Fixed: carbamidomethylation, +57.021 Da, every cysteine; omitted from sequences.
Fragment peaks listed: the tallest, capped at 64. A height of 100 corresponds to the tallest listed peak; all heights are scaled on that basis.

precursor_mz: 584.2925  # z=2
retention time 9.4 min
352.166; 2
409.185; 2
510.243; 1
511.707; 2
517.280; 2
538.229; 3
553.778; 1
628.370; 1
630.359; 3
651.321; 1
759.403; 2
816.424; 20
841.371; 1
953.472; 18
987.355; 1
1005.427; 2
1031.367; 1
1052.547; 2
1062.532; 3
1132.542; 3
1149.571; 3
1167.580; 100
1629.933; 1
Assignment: DVHGQ(+0.98)IAAEAR [0.99]
Mods: deamidation on Q5
Chemical formula: C48H78N16O18
Theoretical neutral mass: 1166.5680 Da
Share of listed intensity explained: 88%
Measured neutral mass: 1166.570 Da
Order taken from the database: A7-R11
Labelled peaks: 352.166 (b3), 409.185 (b4), 517.280 (y5), 538.229 (b5), 630.359 (y6), 651.321 (b6), 759.403 (y7), 816.424 (y8), 953.472 (y9), 1052.547 (y10), 1167.580 (parent)

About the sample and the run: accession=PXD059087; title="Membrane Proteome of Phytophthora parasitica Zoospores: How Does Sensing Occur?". Material from Phytophthora nicotianae was analysed. The sample: material: zoospore flagella membrane fraction; time: zoospore stage; medium: V8 liquid medium, then 2% water agar for 7 days, zoospores released in water; extract: membrane-enriched (Mem-PER), SDS-PAGE gel band in-gel tryptic digest. Cleaved with trypsin. Spectra were acquired on timsTOF Pro.